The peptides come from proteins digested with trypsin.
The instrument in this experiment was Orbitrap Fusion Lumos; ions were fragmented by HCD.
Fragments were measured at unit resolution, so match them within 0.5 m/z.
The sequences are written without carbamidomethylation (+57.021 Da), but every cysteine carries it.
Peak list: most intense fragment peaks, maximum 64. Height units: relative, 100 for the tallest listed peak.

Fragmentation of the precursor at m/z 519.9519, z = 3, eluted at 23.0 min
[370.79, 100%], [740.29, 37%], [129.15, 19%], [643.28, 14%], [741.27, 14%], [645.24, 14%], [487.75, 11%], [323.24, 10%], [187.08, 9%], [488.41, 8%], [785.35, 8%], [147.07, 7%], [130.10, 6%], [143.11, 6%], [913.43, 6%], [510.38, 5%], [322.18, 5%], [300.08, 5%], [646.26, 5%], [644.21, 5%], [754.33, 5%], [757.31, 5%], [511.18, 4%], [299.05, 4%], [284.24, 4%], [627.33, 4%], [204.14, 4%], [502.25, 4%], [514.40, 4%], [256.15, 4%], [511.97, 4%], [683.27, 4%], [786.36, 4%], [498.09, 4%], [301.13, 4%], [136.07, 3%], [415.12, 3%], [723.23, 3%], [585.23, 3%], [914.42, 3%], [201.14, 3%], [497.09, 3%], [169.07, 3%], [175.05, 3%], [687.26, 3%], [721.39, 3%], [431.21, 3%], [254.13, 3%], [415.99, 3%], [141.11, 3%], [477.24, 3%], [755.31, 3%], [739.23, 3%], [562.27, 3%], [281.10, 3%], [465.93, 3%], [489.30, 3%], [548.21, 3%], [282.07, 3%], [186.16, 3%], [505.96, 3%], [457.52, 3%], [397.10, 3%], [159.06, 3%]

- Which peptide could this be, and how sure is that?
  SPFRPTVKPAGDASK
Confidence in the match: 99%

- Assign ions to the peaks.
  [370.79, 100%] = ?, [740.29, 37%] = ?, [129.15, 19%] = y1-H2O, [643.28, 14%] = ?, [741.27, 14%] = ?, [645.24, 14%] = y7, [487.75, 11%] = y10++, [323.24, 10%] = y7++, [187.08, 9%] = ?, [488.41, 8%] = ?, [785.35, 8%] = b7, [147.07, 7%] = y1, [130.10, 6%] = ?, [143.11, 6%] = ?, [913.43, 6%] = b8, [510.38, 5%] = ?, [322.18, 5%] = ?, [300.08, 5%] = ?, [646.26, 5%] = y7 isotope, [644.21, 5%] = ?, [754.33, 5%] = ?, [757.31, 5%] = ?, [511.18, 4%] = ?, [299.05, 4%] = ?, [284.24, 4%] = ?, [627.33, 4%] = ?, [204.14, 4%] = ?, [502.25, 4%] = ?, [514.40, 4%] = ?, [256.15, 4%] = ?, [511.97, 4%] = ?, [683.27, 4%] = ?, [786.36, 4%] = b7 isotope, [498.09, 4%] = ?, [301.13, 4%] = ?, [136.07, 3%] = ?, [415.12, 3%] = ?, [723.23, 3%] = ?, [585.23, 3%] = b5, [914.42, 3%] = b8 isotope, [201.14, 3%] = ?, [497.09, 3%] = ?, [169.07, 3%] = ?, [175.05, 3%] = ?, [687.26, 3%] = ?, [721.39, 3%] = ?, [431.21, 3%] = ?, [254.13, 3%] = ?, [415.99, 3%] = ?, [141.11, 3%] = ?, [477.24, 3%] = y5, [755.31, 3%] = ?, [739.23, 3%] = ?, [562.27, 3%] = ?, [281.10, 3%] = ?, [465.93, 3%] = ?, [489.30, 3%] = ?, [548.21, 3%] = y6, [282.07, 3%] = ?, [186.16, 3%] = ?, [505.96, 3%] = ?, [457.52, 3%] = ?, [397.10, 3%] = ?, [159.06, 3%] = ?